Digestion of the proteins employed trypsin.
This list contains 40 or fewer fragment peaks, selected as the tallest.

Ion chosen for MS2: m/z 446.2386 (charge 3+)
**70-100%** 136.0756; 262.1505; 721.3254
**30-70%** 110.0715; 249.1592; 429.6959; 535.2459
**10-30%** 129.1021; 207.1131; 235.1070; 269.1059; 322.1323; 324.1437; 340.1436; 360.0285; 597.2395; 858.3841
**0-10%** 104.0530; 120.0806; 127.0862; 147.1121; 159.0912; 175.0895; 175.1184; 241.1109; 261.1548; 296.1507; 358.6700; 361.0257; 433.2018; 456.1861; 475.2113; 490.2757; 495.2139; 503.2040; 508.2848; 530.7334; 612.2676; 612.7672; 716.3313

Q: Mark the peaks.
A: y1 147.1121, y2 261.1548, y4 433.2018, y6 716.3313, y6++ 358.6700, b4 508.2848, y1-H2O 129.1021, b4-H2O 490.2757, immonium H 110.0715, immonium W 159.0912

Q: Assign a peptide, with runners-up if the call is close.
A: EKLHIPWGDNK, 98%

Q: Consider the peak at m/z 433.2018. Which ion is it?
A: mz=433.2018; ion=y4; description=the last 4 residues (GDNK), charge 1+